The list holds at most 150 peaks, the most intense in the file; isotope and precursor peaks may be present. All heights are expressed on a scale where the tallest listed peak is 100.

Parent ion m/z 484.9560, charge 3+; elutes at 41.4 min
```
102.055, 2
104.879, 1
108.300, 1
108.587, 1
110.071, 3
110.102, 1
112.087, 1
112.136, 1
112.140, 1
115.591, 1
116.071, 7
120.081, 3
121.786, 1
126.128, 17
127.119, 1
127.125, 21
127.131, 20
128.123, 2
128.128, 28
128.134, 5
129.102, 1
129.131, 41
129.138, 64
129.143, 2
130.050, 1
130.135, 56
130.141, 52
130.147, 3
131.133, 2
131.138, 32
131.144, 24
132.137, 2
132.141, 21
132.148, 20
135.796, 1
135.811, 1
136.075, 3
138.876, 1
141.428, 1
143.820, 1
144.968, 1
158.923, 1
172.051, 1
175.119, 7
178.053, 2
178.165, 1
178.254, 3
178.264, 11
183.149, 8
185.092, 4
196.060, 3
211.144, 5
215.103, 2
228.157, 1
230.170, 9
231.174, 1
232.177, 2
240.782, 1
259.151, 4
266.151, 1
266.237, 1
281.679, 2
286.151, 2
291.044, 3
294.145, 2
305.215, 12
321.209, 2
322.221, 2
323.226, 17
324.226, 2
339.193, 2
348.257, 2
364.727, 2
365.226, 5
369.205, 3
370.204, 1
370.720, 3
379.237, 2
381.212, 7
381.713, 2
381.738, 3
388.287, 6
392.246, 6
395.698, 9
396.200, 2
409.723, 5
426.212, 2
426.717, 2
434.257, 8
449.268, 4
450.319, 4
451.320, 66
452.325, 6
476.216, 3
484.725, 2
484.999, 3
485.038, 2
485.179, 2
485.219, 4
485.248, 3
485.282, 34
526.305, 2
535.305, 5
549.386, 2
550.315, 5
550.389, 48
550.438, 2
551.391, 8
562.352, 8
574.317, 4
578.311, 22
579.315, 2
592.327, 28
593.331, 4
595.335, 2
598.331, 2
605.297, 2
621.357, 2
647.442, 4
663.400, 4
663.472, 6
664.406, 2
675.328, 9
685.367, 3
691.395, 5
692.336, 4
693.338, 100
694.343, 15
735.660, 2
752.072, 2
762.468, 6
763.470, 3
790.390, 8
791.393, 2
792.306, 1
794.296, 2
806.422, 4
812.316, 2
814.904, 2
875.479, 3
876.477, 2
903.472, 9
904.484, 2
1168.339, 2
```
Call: (+304.21)-SGEDPLVK(+304.21)
Posterior probability: 99%
Modifications: a TMTpro tag on the N-terminus and a TMTpro tag on K8; Theoretical neutral mass: 1451.8481 Da; Mass error: -1.3 ppm; Explained intensity: 68%; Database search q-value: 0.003; Residues whose order the peaks leave open: none
Peaks accounted for: 693.34 [b4], 451.32 [y1], 129.14 [reporter ion], 130.14 [reporter ion], 130.14 [reporter ion], 550.39 [y2], 129.13 [reporter ion], 131.14 [reporter ion], 128.13 [reporter ion], 131.14 [reporter ion], 578.31 [b3], 127.13 [reporter ion], 132.14 [reporter ion], 127.13 [reporter ion], 132.15 [reporter ion], 126.13 [reporter ion], 694.34 [b4 iso1], 305.22 [whole tag], 675.33 [b4-H2O], 903.47 [b6], 790.39 [b5], 183.15 [internal PL-CO], 551.39 [y2 iso1], 663.47 [y3], 452.33 [y1 iso1], 392.25 [b1], 211.14 [internal PL], 128.13 [reporter ion], 550.32 [a3], 449.27 [b2], 875.48 [a6], 130.15 [reporter ion], 129.14 [reporter ion], 579.32 [b3 iso1], 131.13 [reporter ion], 791.39 [b5 iso1], 876.48 [a6 iso1], 128.12 [reporter ion], 132.14 [reporter ion], 102.06 [Imm-E], 127.12 [reporter ion]

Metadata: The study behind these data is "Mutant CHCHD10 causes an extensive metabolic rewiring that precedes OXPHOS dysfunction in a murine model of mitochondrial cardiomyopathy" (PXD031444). The sample was prepared from Mus musculus. Recorded for this sample: material: heart. Digestion: trypsin. Run on Orbitrap Fusion Lumos, fragmented with HCD.